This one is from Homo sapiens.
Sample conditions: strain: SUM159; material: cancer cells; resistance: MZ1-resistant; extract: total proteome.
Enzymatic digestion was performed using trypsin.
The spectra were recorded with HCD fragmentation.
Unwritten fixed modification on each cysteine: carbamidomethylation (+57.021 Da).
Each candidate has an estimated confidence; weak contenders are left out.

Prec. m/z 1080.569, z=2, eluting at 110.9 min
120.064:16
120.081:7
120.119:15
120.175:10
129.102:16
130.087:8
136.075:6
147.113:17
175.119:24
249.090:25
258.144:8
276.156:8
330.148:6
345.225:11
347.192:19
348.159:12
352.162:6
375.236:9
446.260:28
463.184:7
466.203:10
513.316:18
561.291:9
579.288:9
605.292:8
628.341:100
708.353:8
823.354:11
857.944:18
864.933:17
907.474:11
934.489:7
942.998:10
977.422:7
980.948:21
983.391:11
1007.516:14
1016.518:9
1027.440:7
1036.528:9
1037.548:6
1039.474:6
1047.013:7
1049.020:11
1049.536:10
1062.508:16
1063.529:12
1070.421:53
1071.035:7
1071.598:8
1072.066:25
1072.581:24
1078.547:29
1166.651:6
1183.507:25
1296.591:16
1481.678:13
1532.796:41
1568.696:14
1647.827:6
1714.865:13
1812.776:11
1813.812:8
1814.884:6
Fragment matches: 147.113 = y1 +K | 276.156 = y2 +E | 347.192 = y3 +A | 446.260 = y4 +V | 561.291 = y5 +D | 708.353 = y6 +F | 1532.796 = y14 | 1647.827 = y15 +D | 513.316 = b4 | 628.341 = b5 +D | 1166.651 = b10 | 1714.865 = b15 | 857.944 = b15++ | 907.474 = b16++ +V | 942.998 = b17++ +A | 1007.516 = b18++ +E | 129.102 = y1-H2O | 130.087 = y1-NH3 | 258.144 = y2-H2O | 934.489 = b17-NH3++ | 1072.066 = parent-NH3++ | 120.081 = immonium F
Top hit: LRKDDPLTNLNTAFDVAEK
Confidence: 99%
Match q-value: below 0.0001
From protein: Alpha-actinin-1 (ACTN1, P12814)
Residues: 196-214
Likely co-fragmented peptide: M[+15.9949]TVDESGQLISCSMDDTVR (2+, m/z 1080.47): 175.119 = y1 | 249.090 = b2 | 348.159 = b3 | 375.236 = y3 | 463.184 = b4 | 605.292 = y5 | 977.422 = b9 | 983.391 = y8 | 1070.421 = y9 | 1183.507 = y10 | 1296.591 = y11 | 1481.678 = y13 | 1568.696 = y14 | 1812.776 = y16